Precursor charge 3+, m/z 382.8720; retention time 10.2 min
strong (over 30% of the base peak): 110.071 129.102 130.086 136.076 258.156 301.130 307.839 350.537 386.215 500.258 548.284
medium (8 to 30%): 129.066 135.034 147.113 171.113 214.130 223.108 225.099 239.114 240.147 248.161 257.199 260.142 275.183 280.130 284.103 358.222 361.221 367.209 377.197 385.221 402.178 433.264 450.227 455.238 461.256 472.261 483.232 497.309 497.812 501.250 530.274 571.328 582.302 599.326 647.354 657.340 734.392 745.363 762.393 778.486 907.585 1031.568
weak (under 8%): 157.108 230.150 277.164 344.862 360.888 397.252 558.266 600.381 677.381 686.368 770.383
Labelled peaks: 147.113 is y1; 248.161 is y2; 385.221 is y3; 548.284 is y4; 647.354 is y5; 258.156 is b2; 386.215 is b3; 500.258 is b4; 599.326 is b5; 762.393 is b6; 450.227 is b7 2+; 129.102 is y1-H2O; 130.086 is y1-NH3; 230.150 is y2-H2O; 367.209 is y3-H2O; 530.274 is y4-H2O; 240.147 is b2-H2O; 483.232 is b4-NH3; 582.302 is b5-NH3; 745.363 is b6-NH3; 358.222 is a3; 472.261 is a4; 734.392 is a6; 377.197 is precursor-NH3 3+; 239.114 is internal-HT; 301.130 is internal-YH; 402.178 is internal-YHT; 501.250 is internal-VYHT; 110.071 is Imm-H; 136.076 is Imm-Y
Candidate peptides: {"RTQNVYHTK": "99%"}
PTMs: none
Monoisotopic mass: 1145.5942 Da
Share of listed intensity explained: 63%
Backbone bonds with an ion: 7 of 8
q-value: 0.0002
Protein match: SCL-interrupting locus protein (STIL, Q15468)
Position in protein: 972-980
Precursor neutral mass: 1145.594 Da
Order not fixed by the main ion series: R1-T2

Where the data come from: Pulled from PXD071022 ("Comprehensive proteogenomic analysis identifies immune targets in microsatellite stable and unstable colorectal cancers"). This sample is of Homo sapiens origin. Conditions of this sample: material: primary tumor tissue (colon); clinical group: colorectal adenocarcinoma; extract: HLA class I peptides (W6/32 immunoprecipitation). Note that the peptides were measured with no protease digestion. MS instrument: Orbitrap Ascend.